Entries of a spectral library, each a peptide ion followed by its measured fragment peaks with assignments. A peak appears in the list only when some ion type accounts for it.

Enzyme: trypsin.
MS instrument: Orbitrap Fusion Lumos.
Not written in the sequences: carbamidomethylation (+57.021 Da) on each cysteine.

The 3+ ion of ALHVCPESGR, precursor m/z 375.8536
    110.0711  366 H immonium
    133.0425  145 C(cam) immonium
    157.1075  44 y1-H2O
    157.1332  68 a2
    158.0923  278 y1-NH3
    175.1185  456 y1
    199.1059  128 PE-CO internal
    209.1393  97 HV-CO internal
    215.1135  72 y2-NH3
    216.0978  45 y4-NH3++
    227.1019  110 PE internal
    232.1398  78 y2
    237.1343  92 HV internal
    251.1499  119 LH internal
    264.1318  107 y5-H2O++
    273.1371  102 y5++
    302.1460  47 y3-NH3
    304.1759  109 b3-H2O
    319.1721  685 y3
    322.1867  999 b3
    350.2163  56 LHV internal
    393.2589  59 a4
    421.2560  433 b4
    430.2031  458 y4-H2O
    448.2131  275 y4
    527.2561  48 y5-H2O
    545.2692  283 y5
    553.2881  122 a5
    581.2830  172 b5
Certainty: confident, 99%

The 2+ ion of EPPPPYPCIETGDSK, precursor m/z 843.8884
    102.0546  18 a1
    129.1020  58 y1-H2O
    130.0856  20 y1-NH3
    136.0753  23 Y immonium
    147.1118  36 y1
    167.1173  27 PP-CO internal
    195.1126  62 PP internal
    199.1072  190 a2
    209.0915  210 b2-H2O
    227.1015  96 b2
    234.1447  152 y2
    258.0906  32 PC internal
    306.1439  119 b3-H2O
    324.1552  75 b3
    358.1757  46 PPY internal
    406.1927  29 y4
    455.2301  63 PPPY internal
    500.2142  53 PCIE internal
    503.7275  54 y9++
    507.2411  82 y5
    552.2773  26 PPPPY internal
    633.7875  29 y11++
    636.2870  54 y6
    673.3108  45 y12-H2O++
    728.3442  31 PPYPCI internal
    730.8377  146 y13++
    731.3489  83 y7-H2O
    749.3687  52 y7
    909.3928  33 y8
    988.4396  43 y9-H2O
    1006.4513  497 y9
    1169.5099  53 y10
    1266.5618  267 y11
    1363.6145  999 y12
    1460.6619  90 y13
Certainty: confident, 99%